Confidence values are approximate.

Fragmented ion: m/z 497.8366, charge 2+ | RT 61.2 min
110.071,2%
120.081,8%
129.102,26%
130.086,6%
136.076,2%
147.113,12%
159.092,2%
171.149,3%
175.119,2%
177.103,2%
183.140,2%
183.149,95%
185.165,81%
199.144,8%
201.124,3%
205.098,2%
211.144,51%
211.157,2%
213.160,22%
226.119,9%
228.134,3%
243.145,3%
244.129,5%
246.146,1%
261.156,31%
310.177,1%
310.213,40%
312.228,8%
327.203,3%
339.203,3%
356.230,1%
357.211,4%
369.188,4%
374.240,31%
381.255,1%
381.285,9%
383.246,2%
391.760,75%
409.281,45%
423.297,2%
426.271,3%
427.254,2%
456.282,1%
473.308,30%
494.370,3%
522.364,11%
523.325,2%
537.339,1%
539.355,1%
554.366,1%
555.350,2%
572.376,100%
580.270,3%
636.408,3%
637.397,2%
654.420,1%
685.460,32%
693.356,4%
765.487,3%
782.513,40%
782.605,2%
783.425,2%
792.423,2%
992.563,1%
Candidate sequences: {"LVPIVVINK": "99%"}
Formula: C48H87N11O11; Mass error: -0.0 ppm; Intensity explained: 91%; Bond coverage: 7 of 8; Neutral mass: 993.659 Da
Fragment ions: 147.113 (y(1)); 261.156 (y(2)); 374.240 (y(3)); 473.308 (y(4)); 572.376 (y(5)); 685.460 (y(6)); 782.513 (y(7)); 391.760 (y(7)++); 213.160 (b(2)); 310.213 (b(3)); 423.297 (b(4)); 522.364 (b(5)); 129.102 (y(1)-H2O); 130.086 (y(1)-NH3); 243.145 (y(2)-H2O); 244.129 (y(2)-NH3); 356.230 (y(3)-H2O); 357.211 (y(3)-NH3); 456.282 (y(4)-NH3); 555.350 (y(5)-NH3); 765.487 (y(7)-NH3); 383.246 (y(7)-NH3++); 185.165 (a(2)); 494.370 (a(5)); 171.149 (int(VV-CO)); 183.149 (int(PI-CO)); 199.144 (int(VV)); 211.144 (int(PI)); 228.134 (int(IN)); 312.228 (int(IVV)); 327.203 (int(VIN)); 409.281 (int(VPIV)); 426.271 (int(VVIN)); 636.408 (int(PIVVIN))

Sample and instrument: The enzyme used for digestion was trypsin. How were the spectra acquired? On Orbitrap Exploris 480, using HCD.